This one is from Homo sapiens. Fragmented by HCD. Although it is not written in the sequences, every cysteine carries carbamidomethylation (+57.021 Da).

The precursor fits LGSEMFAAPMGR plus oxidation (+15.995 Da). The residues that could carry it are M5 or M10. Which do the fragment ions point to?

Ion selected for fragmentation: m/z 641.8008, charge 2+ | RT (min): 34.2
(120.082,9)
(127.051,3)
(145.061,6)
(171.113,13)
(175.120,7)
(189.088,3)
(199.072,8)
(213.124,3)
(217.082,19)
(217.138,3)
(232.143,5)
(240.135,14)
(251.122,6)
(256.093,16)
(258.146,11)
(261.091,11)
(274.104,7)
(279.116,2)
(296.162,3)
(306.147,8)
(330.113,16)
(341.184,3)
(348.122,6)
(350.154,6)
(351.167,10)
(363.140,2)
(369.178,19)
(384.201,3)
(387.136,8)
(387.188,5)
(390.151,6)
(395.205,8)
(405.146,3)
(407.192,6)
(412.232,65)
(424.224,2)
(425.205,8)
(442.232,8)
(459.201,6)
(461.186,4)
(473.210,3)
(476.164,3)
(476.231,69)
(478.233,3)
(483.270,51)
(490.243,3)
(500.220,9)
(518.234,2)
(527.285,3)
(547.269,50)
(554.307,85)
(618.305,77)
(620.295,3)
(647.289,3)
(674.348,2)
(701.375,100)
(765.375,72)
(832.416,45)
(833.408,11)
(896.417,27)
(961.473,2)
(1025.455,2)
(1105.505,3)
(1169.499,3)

Answer: M10 (LGSEMFAAPM[Oxidation]GR). Ion evidence (y4 at 476.231, y6 at 618.305 and y7 at 765.375) fits M10, not M5.

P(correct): 99%
Fragment ions: imm F (120.082), internal-GS-H2O (127.051), internal-GS (145.061), b2 (171.113), y1 (175.120), internal-SE-CO (189.088), internal-SE-H2O (199.072), internal-SE (217.082), y2 (232.143), b3-H2O (240.135), internal-MF-CO (251.122), internal-GSE-H2O (256.093), b3 (258.146), internal-EM (261.091), internal-GSE (274.104), internal-MF (279.116), internal-SEM-H2O (330.113), internal-SEM (348.122), internal-MFA (350.154), b4-H2O (369.178), b4 (387.188), internal-GSEM (405.146), y4-CH4SO (412.232), y4-NH3 (459.201), y4 (476.231), y5-CH4SO (483.270), b5-H2O (500.220), b5 (518.234), y5 (547.269), y6-CH4SO (554.307), y6 (618.305), b6-H2O (647.289), y7-CH4SO (701.375), y7 (765.375), y8-CH4SO (832.416), y8 (896.417), y9 (1025.455)